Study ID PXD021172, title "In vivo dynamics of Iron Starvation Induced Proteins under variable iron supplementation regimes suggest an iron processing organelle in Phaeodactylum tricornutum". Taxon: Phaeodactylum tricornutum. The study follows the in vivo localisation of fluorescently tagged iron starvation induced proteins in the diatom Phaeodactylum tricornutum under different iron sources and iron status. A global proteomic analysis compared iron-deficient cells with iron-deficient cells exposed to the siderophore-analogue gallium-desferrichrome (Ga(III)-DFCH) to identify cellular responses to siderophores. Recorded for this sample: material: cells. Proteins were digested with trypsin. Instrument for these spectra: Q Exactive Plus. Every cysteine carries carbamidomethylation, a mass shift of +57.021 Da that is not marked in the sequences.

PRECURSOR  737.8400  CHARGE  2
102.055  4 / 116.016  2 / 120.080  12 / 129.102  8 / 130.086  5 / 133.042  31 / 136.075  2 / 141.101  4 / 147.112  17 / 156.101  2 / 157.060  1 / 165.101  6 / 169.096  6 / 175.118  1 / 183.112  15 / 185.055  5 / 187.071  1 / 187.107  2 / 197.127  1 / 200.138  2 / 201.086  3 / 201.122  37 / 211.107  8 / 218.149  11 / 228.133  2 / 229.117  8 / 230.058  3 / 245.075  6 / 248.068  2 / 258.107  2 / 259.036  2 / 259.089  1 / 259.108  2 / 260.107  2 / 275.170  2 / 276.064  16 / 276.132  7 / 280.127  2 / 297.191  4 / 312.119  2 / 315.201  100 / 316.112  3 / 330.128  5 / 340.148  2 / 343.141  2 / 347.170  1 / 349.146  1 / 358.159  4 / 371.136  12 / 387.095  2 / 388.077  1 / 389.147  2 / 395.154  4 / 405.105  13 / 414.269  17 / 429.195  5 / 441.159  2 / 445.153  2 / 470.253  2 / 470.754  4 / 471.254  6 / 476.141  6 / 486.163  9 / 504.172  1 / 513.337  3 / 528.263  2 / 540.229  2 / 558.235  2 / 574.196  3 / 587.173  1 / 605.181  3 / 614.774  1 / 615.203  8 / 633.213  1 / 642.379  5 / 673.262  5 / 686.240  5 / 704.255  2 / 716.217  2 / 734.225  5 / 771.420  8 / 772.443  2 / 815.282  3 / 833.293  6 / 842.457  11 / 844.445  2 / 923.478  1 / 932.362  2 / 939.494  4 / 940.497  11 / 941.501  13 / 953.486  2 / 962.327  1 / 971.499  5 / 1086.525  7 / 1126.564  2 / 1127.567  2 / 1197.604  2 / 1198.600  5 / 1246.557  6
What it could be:
  EVCDEAEEVVPAK - 0.99
Molecular formula: C61H99N15O25S | Share of listed intensity explained: 73% | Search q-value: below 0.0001 | Protein: GLNA, glutamine synthase (GLNA, B7G6Q6) | Order not fixed by the main ion series: E1-V2
Fragment matches:
| m/z | ion |
|---|---|
| 315.201 | y3 |
| 201.122 | a2 |
| 133.042 | C(cam) immonium |
| 147.112 | y1 |
| 414.269 | y4 |
| 276.064 | internal-CD |
| 405.105 | internal-CDE |
| 371.136 | b3-H2O |
| 842.457 | y8 |
| 218.149 | y2 |
| 486.163 | b4-H2O |
| 211.107 | b2-H2O |
| 129.102 | y1-H2O |
| 229.117 | b2 |
| 615.203 | b5-H2O |
| 771.420 | y7 |
| 1086.525 | y10 |
| 169.096 | internal-PA |
| 245.075 | internal-DE |
| 1246.557 | y11 |
| 476.141 | internal-CDEA |
| 833.293 | b7 |
| 642.379 | y6 |
| 429.195 | internal-AEEV |
| 130.086 | y1-NH3 |
| 686.240 | b6-H2O |
| 971.499 | y9 |
| 330.128 | internal-EAE |
| 141.101 | internal-PA-CO |
| 102.055 | a1 |
| 358.159 | internal-EEV |
| 297.191 | y3-H2O |
| 815.282 | b7-H2O |
| 513.337 | y5 |
| 316.112 | internal-DEA |
| 201.086 | internal-EA |
| 387.095 | internal-CDE-H2O |
| 260.107 | internal-VC |
| 389.147 | b3 |
| 248.068 | internal-CD-CO |
| 200.138 | y2-H2O |
| 340.148 | internal-EEV-H2O |
| 704.255 | b6 |
| 953.486 | y9-H2O |
| 445.153 | internal-DEAE |
| 312.119 | internal-EAE-H2O |
| 197.127 | internal-VP |
| 504.172 | b4 |
| 259.089 | internal-EE |
| 962.327 | b8 |
| 614.774 | y11-H2O^2+ |
| 633.213 | b5 |